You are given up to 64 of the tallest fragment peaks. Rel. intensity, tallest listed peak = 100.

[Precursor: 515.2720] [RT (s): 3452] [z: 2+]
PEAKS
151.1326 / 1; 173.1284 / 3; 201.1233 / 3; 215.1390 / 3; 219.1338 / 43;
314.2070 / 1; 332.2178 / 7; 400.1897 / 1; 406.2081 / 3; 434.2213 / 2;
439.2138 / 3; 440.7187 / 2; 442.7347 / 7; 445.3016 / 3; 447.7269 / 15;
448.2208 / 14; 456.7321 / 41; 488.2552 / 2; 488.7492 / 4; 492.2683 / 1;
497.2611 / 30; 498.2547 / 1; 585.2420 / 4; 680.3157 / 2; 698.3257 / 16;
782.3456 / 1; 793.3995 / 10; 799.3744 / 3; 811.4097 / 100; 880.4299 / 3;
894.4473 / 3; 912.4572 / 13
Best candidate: EHGNFLITV (99%)
Modifications: none
Formula: C47H72N12O14
Theoretical neutral mass: 1028.5291 Da
Explained intensity: 81%
Bonds covered: 4 of 8
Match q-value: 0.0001
Organism: Homo sapiens
Residues the ladder does not order: E1-F5
Peak annotations:
- y2-H2O, 201.1233
- int. IT, 215.1390
- y2, 219.1338
- y3-H2O, 314.2070
- y3, 332.2178
- b7^2, 406.2081
- y4, 445.3016
- b8-H2O^2, 447.7269
- b8-NH3^2, 448.2208
- b8^2, 456.7321
- b5, 585.2420
- b6-H2O, 680.3157
- b6, 698.3257
- b7-H2O, 793.3995
- b7, 811.4097
- b8-H2O, 894.4473
- b8, 912.4572

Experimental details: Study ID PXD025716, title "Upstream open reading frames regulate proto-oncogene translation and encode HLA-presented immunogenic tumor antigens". The sample derives from Homo sapiens. Recorded for this sample: material: CD34-enriched hematopoietic progenitor cells from mobilized blood; clinical group: benign (no hematological malignancy); extract: HLA class I peptides (W6/32 immunoaffinity); method: nano-LC-MS/MS, Orbitrap Fusion Lumos, CID, positive. Proteolytic digestion was not part of the sample preparation. The experiment used CID for fragmentation.